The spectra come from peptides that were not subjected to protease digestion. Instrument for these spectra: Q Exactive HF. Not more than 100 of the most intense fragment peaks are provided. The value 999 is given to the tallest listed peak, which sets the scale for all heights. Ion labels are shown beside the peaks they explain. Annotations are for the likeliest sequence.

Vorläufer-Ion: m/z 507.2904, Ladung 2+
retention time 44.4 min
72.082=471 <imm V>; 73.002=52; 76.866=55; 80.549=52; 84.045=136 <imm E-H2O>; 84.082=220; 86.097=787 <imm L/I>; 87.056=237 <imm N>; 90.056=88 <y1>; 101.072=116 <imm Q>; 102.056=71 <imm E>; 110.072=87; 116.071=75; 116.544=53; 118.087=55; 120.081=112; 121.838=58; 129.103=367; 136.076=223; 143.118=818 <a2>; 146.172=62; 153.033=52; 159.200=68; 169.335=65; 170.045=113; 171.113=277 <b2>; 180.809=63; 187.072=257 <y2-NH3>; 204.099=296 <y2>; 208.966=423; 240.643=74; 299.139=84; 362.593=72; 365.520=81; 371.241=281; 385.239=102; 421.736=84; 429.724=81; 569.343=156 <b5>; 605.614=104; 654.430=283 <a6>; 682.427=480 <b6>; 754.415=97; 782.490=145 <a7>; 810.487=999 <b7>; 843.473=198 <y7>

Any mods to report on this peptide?
None to report.

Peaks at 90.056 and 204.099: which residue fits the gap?
Difference 114.043, in line with asparagine (N) (residue mass 114.043).

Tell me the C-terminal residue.
A, that is, alanine.

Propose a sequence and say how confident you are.
  AVIREIQNA - 99%

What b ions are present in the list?
b2, b5, b6 and b7.

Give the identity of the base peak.
The m/z 810.487 peak is b7, meaning the first 7 residues (AVIREIQ), charge 1+.

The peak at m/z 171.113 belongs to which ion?
The peak at m/z 171.113 is assigned to b2, which represents the first 2 residues (AV), charge 1+.